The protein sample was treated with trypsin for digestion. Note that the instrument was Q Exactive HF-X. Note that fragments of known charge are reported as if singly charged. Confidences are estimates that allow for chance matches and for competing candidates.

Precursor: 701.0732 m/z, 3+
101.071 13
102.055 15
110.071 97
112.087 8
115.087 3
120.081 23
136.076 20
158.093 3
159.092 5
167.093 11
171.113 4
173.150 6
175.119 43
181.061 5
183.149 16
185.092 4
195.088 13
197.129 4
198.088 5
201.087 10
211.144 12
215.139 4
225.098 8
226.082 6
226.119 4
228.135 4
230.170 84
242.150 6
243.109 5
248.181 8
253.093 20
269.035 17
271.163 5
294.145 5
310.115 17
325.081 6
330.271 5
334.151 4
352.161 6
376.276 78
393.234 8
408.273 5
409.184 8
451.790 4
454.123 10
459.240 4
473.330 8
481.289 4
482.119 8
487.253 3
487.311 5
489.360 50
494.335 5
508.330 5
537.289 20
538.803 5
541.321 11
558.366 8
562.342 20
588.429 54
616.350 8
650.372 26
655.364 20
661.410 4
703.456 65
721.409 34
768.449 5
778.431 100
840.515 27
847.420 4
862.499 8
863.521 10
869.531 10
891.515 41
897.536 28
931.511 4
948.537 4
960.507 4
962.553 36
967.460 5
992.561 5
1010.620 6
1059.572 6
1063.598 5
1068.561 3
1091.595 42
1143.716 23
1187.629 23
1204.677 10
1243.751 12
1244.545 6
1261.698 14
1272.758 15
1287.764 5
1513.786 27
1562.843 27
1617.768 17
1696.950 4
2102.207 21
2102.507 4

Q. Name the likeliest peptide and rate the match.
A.
* (+229.16)-YGSIAGLAELGHDVIK(+229.16) 0.99

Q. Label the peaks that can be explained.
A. {"778.431": "b6", "110.071": "immonium H", "230.170": "tag ion", "376.276": "y1", "703.456": "y4", "588.429": "y3", "489.360": "y2", "1091.595": "b9", "891.515": "b7", "962.553": "b8", "721.409": "b5", "897.536": "y6", "1513.786": "b13", "840.515": "y5", "650.372": "b4", "537.289": "b3", "136.076": "immonium Y", "253.093": "internal HD", "310.115": "internal GHD", "102.055": "immonium E", "1261.698": "b11", "195.088": "internal GH", "167.093": "internal GH-CO", "1204.677": "b10", "201.087": "internal AE", "863.521": "a7", "409.184": "internal GHDV", "393.234": "b1", "225.098": "internal HD-CO", "242.150": "internal IAG", "1010.620": "y7", "352.161": "internal HDV", "1063.598": "a9", "171.113": "internal GL"}

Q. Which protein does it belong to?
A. Transcription initiation factor TFIID subunit 6 (TAF6, P49848), residues 374 to 389.

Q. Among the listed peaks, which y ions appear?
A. y1, y2, y3, y4, y5, y6 and y7.

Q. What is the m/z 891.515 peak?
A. Ion: b7. m/z: 891.515. Corresponds to the first 7 residues (YGSIAGL), charge 1+.

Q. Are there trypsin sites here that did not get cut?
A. No missed sites.